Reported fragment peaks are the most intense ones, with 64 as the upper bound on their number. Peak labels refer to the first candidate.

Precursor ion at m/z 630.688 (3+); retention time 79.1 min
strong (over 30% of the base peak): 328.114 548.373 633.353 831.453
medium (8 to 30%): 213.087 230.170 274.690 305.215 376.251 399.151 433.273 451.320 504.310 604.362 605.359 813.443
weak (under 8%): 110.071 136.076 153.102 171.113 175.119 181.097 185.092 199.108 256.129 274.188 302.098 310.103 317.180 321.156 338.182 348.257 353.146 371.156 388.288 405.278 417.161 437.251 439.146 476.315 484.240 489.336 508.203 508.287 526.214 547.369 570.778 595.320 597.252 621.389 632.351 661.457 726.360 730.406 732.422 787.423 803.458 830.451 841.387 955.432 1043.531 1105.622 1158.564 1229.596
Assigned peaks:
y2	548.373
b3	633.353
PDD internal	328.114
b5	831.453
y1	451.320
y2^2+	274.690
b1	433.273
b2	504.310
PDDA internal	399.151
a3	605.359
PD internal	213.087
cleaved tag	305.215
b5-H2O	813.443
PT-CO internal	171.113
a5	803.458
PTPDD internal	526.214
PT internal	199.108
b4	730.406
b8	1158.564
PD-CO internal	185.092
b9	1229.596
a2	476.315
y3	661.457
a1	405.278
PT-H2O internal	181.097
PTPDDA internal	597.252
b7	1043.531
DDA internal	302.098
Rank 1: (tmtpro)-QAEPTPDDALPK(tmtpro)
Assignment confidence: 99%
Modifications: a TMTpro tag on the N-terminus and a TMTpro tag on K12; Explained intensity: 77%; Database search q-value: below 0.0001; Protein: Protein VAC14 homolog (VAC14, Q08AM6); Location: 348-359; Observed mass: 1889.042 Da
Another precursor seems to contribute: (tmtpro)-ALDQSDNDMSAVYR (3+, m/z 630.31): y1 175.119, y2 338.182, y3 437.251, b2 489.336, y4 508.287, y5 595.320, b3 604.362, y6 726.360, b4 732.422, y7 841.387, y8 955.432

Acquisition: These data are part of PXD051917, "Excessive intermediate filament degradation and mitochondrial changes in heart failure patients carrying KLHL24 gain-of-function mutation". The biological material was derived from Homo sapiens. Digested with trypsin. Spectra from Orbitrap Exploris 480, fragmentation method HCD.